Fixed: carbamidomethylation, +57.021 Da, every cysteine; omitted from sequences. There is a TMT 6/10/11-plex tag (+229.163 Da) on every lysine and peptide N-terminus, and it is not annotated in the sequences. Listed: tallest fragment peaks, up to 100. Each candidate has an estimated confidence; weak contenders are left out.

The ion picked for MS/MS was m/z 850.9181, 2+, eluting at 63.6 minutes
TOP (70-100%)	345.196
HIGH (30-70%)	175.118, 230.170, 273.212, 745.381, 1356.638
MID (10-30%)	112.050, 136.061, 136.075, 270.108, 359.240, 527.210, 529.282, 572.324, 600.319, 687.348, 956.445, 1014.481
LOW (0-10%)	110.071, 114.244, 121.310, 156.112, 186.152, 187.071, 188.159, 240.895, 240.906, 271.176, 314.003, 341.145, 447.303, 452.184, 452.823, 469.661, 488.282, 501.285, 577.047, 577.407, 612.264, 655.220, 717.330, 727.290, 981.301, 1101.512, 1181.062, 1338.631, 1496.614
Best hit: DPSASPGDAGEQ[Deamidated]AIR 0.99
Modifications: deamidation on Q12
Formula: C67[13C]4H114N19[15N]O28
Share of listed intensity explained: 70%
Backbone bonds with an ion: 8 of 14
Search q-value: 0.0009
Protein match: Vinculin (VCL, P18206)
Position in protein: 286-300
Species: Homo sapiens
Neutral mass: 1699.822 Da
Assignments: 175.12 (y1), 187.07 (internal DA), 230.17 (tag ion), 270.11 (internal PGD), 271.18 (y2-NH3), 341.15 (internal PGDA), 345.20 (b1), 359.24 (y3), 488.28 (y4), 501.29 (a3), 527.21 (internal PGDAGE), 529.28 (b3), 572.32 (a4), 600.32 (b4), 687.35 (b5), 745.38 (y7), 956.45 (b8), 1014.48 (y10), 1101.51 (y11), 1338.63 (y14-H2O), 1356.64 (y14)

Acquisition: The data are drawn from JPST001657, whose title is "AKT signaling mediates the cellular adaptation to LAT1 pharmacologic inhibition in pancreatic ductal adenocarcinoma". Sampled organism(s): Homo sapiens. Sample details: strain: MIA PaCa-2; material: cells. Proteins were cut into peptides with trypsin. Tandem mass spectra were obtained on Q Exactive.